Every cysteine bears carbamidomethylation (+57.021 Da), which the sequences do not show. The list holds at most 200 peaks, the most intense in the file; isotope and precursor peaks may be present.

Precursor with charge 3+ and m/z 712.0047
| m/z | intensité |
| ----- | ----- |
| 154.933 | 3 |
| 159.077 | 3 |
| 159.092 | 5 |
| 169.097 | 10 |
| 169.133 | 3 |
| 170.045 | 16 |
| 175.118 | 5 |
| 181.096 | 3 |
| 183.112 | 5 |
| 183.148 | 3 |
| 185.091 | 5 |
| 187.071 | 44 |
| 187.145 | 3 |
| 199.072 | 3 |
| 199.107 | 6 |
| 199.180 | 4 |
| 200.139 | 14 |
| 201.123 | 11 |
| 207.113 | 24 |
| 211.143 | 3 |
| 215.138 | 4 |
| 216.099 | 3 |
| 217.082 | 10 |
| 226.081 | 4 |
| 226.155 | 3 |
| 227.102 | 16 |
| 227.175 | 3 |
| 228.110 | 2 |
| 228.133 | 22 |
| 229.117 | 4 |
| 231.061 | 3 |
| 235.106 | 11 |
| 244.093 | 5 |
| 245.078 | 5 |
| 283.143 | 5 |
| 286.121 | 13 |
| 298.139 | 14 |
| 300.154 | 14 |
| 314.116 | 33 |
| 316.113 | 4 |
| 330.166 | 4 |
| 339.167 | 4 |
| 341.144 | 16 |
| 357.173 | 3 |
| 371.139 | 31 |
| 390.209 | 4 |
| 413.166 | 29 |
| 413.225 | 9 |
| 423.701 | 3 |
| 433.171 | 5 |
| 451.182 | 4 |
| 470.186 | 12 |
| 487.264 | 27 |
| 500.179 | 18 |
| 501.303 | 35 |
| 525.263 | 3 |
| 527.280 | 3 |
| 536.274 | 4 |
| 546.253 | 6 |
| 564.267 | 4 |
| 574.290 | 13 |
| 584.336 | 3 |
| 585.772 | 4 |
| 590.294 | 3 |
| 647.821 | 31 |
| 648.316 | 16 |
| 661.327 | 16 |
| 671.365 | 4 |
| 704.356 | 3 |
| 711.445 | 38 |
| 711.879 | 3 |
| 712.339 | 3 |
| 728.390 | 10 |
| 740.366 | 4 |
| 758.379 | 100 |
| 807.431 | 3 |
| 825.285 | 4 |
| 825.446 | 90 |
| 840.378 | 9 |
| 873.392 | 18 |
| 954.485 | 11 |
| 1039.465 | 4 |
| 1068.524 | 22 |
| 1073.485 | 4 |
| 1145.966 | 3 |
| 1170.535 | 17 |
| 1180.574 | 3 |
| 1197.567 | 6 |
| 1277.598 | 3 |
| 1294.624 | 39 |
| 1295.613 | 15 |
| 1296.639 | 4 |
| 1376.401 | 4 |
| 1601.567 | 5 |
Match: SFTDILTDAPAEDPSSPSAGR, 0.99
Mods: none; Calculated monoisotopic mass: 2132.9862 Da; Precursor mass error: +2.8 ppm; Intensity explained: 30%; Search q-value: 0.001; Precursor neutral mass: 2132.992 Da; Order not shown by the fragments: S1-F2, T3-D4, L6-A9, A11-E12, S18-G20
Annotation:
ion	m/z
y8	758.38
PAED internal	413.17
y5	487.26
a2	207.11
y9	873.39
y12	1170.54
y7	661.33
PAE internal	298.14
y6	574.29
b2	235.11
b5-H2O	546.25
b4-H2O	433.17
y1	175.12
y11	1073.49
b4	451.18
TDI internal	330.17
AED internal	316.11
a5	536.27
y8-H2O	740.37
b5	564.27
y4	390.21
y12++	585.77
SAG internal	216.10

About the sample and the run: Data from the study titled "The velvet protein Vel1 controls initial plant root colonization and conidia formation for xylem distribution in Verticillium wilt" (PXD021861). Derived from Verticillium dahliae JR2. Sample details: strain: JR2; material: mycelium; medium: potato dextrose medium; time: 72 h growth; extract: GFP-Trap affinity pull-down. The digest was prepared with trypsin. The spectra were recorded on Q Exactive HF. Fragments with a clear isotope pattern were recalculated as singly charged ions.